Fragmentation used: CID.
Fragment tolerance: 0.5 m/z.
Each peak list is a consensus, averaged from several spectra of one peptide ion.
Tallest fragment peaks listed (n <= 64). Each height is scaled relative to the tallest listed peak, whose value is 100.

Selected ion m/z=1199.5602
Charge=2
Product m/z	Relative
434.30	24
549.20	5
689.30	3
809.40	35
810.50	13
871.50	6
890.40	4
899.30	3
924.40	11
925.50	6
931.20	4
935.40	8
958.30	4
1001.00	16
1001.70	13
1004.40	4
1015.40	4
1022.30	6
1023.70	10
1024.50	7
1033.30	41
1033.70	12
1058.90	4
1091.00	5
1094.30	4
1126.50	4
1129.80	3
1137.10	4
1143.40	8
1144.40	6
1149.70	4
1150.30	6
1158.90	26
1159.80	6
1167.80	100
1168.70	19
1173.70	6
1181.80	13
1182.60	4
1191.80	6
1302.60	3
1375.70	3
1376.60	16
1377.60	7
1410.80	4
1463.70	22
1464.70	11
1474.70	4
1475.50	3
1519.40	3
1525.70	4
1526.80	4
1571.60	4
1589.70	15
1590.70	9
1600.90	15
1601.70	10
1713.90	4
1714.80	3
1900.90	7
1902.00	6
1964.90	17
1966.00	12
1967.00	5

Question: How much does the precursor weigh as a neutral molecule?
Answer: Using (m/z − 1.00728) × 2, the mass is 2397.106 Da.

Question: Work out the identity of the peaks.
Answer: y4 (434.30) | y5 +D (549.20) | y7 +FI (809.40) | y8 +D (924.40) | y9 +V (1023.70) | y13 (1376.60) | y14 +S (1463.70) | y15 +H (1600.90) | y16 +I (1713.90) | y19^2 +GFM[Oxidation] (1033.30) | b8 (935.40) | b9 +S (1022.30) | b13 (1375.70) | b14 +V (1474.70) | b15 +D (1589.70) | b18 +FID (1964.90) | y11-H2O (1173.70) | y12-NH3 (1302.60) | b9-H2O (1004.40) | b15-H2O (1571.60) | y7 iso1 (810.50) | y8 iso1 (925.50) | y13 iso1 (1377.60) | y14 iso1 (1464.70) | b14 iso1 (1475.50) | b15 iso1 (1590.70) | y16 iso1 (1714.80) | b18 iso1 (1966.00)

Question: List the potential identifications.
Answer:
1. FADGFM[Oxidation]IHSGQPAVDFIDSATR (0.99)